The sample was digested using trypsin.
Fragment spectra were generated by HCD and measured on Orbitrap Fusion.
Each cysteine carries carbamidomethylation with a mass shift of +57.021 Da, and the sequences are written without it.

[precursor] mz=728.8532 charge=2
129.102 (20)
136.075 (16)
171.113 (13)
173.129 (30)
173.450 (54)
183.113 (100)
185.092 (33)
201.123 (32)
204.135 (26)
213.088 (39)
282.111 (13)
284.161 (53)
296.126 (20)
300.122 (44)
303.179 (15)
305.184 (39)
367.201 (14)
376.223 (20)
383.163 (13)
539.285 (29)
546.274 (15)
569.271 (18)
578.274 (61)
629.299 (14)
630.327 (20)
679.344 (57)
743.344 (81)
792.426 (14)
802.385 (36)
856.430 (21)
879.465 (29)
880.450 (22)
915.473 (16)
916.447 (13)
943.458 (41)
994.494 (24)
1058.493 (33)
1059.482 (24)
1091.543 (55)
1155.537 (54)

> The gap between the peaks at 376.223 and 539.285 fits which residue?
Here the gap is 163.062, a match for tyrosine (Y) with its residue mass of 163.063.

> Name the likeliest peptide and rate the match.
#1 VTTPDSIGM[+15.9949]YATGK (high, 99%)

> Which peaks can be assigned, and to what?
y2 at 204.135, y3 at 305.184, y4 at 376.223, y5 at 539.285, y7 at 743.344, y8 at 856.430, y9 at 943.458, y10 at 1058.493, y11 at 1155.537, y11^2 at 578.274, b2 at 201.123, y1-H2O at 129.102, y7-CH4SO at 679.344, y8-CH4SO at 792.426, y9-CH4SO at 879.465, y10-CH4SO at 994.494, y11-CH4SO at 1091.543, y11-CH4SO^2 at 546.274, y11-H2O^2 at 569.271, b2-H2O at 183.113, b3-H2O at 284.161, a2 at 173.129, IG internal at 171.113, PD-CO internal at 185.092, PD internal at 213.088, PDS-H2O internal at 282.111, PDS internal at 300.122, imm. Y at 136.075

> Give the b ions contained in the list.
b2.

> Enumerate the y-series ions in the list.
y2, y3, y4, y5, y7, y8, y9, y10 and y11.

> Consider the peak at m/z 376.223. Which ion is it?
That's y4 at m/z 376.223, in other words the last 4 residues (ATGK), charge 1+.